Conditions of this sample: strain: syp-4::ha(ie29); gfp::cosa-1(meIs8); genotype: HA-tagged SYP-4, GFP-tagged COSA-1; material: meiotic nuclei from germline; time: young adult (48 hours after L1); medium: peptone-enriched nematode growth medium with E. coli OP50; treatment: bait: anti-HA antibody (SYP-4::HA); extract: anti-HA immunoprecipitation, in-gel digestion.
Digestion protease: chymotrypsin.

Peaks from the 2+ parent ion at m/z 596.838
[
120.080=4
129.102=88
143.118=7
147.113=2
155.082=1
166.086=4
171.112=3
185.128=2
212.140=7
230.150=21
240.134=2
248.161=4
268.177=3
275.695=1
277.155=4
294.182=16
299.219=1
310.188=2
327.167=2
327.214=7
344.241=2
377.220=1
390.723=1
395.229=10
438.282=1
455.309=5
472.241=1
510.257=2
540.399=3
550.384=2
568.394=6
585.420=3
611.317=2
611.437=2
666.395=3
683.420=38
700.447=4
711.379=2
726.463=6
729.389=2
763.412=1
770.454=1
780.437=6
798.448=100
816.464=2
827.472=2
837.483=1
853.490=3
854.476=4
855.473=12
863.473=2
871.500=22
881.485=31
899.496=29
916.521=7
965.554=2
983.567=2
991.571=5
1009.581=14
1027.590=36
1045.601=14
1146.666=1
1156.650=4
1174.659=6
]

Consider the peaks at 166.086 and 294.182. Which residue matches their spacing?
The spacing of 128.096 matches lysine (K), whose residue mass is 128.095.

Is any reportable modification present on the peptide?
No, nothing to report.

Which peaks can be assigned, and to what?
166.09: y(1) +F
294.18: y(2) +K
395.23: y(3) +T
510.26: y(4) +D
171.11: b(2) +AV
327.21: b(3) +R
455.31: b(4) +K
568.39: b(5) +L
683.42: b(6) +D
798.45: b(7) +D
899.50: b(8) +T
1027.59: b(9) +K
277.16: y(2)-17
377.22: y(3)-18
310.19: b(3)-17
438.28: b(4)-17
550.38: b(5)-18
275.70: b(5)-18^2
666.40: b(6)-17
780.44: b(7)-18
390.72: b(7)-18^2
881.49: b(8)-18
1009.58: b(9)-18
143.12: a(2)
299.22: a(3)
540.40: a(5)
770.45: a(7)
871.50: a(8)
212.14: int. TK-18
230.15: int. TK
472.24: int. KLDD
120.08: immonium F

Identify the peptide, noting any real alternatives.
AVRKLDDTKF - 0.99

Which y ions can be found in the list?
y1, y2, y3 and y4.